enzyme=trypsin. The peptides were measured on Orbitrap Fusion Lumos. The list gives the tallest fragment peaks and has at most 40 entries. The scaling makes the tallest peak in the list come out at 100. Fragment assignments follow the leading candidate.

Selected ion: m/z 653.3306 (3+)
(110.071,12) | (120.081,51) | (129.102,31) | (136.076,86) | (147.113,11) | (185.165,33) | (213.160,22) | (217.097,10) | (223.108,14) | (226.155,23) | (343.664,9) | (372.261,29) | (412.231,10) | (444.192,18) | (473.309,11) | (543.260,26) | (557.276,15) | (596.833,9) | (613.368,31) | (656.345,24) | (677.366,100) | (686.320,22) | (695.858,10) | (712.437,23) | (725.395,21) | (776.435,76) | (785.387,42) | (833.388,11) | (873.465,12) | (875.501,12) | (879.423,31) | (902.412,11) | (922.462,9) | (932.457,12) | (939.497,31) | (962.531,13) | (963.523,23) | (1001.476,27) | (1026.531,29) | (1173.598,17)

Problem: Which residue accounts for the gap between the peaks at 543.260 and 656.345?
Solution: Observed 113.085, residue mass 113.084, matched to leucine or isoleucine (L/I).

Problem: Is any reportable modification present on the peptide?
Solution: Yes, specifically oxidation on M6 and oxidation on M14.

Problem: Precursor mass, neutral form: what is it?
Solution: The calculation (m/z − 1.00728) × 3 returns 1956.970 Da.

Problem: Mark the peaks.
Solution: 147.113: y1+ +K | 372.261: y3+ +PK | 473.309: y4+ +T | 677.366: y6+ +GM[Oxidation] | 776.435: y7+ +V | 939.497: y8+ +Y | 1026.531: y9+ +S | 1173.598: y10+ +F | 543.260: b6+ | 656.345: b7+ +L | 785.387: b8+ +E | 932.457: b9+ +F | 129.102: y1-H2O+ | 613.368: y6-CH4SO+ | 712.437: y7-CH4SO+ | 875.501: y8-CH4SO+ | 962.531: y9-CH4SO+ | 1001.476: b10-H2O+ | 226.155: int(PK) | 444.192: int(PAGAM[Oxidation]) | 557.276: int(PAGAM[Oxidation]L) | 120.081: imm F | 136.076: imm Y

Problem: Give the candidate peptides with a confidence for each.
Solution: VPAGAM[Oxidation]LEFSYVGM[Oxidation]TPKK
ID confidence: 0.99
Close rivals: none in contention

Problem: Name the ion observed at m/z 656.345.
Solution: Assignment for m/z 656.345: b7+, i.e. the first 7 residues (VPAGAML), charge 1+.

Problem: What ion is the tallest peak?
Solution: At m/z 677.366: y6+, corresponding to the last 6 residues (GMTPKK), charge 1+.